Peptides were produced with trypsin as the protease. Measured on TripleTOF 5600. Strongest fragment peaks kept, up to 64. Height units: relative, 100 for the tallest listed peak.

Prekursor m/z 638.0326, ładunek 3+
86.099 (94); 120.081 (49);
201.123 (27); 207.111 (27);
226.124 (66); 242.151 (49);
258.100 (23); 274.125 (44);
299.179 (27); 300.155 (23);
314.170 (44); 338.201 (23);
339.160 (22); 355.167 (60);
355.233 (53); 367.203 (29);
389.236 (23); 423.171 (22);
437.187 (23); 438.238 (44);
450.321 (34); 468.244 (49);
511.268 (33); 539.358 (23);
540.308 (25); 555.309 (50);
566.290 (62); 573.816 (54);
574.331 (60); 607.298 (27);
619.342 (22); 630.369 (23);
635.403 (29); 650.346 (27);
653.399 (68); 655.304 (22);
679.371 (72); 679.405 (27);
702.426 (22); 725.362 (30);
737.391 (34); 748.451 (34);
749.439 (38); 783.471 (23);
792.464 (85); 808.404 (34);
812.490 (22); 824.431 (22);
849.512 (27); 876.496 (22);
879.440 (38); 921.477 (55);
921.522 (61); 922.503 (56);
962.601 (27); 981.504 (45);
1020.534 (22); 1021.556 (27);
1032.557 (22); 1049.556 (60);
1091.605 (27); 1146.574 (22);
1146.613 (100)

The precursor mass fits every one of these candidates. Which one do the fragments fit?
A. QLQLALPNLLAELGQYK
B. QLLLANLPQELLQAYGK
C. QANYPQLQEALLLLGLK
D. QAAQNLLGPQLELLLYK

(B)

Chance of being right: 98%
Assignments: 367.203 -> y3; 438.238 -> y4; 566.290 -> y5; 679.371 -> y6; 792.464 -> y7; 921.522 -> y8; 1049.556 -> y9; 1146.613 -> y10; 573.816 -> y10²⁺; 242.151 -> b2; 355.233 -> b3; 539.358 -> b5; 653.399 -> b6; 1032.557 -> y9-NH3; 338.201 -> b3-NH3; 468.244 -> int. LPQE; 86.099 -> L/I immonium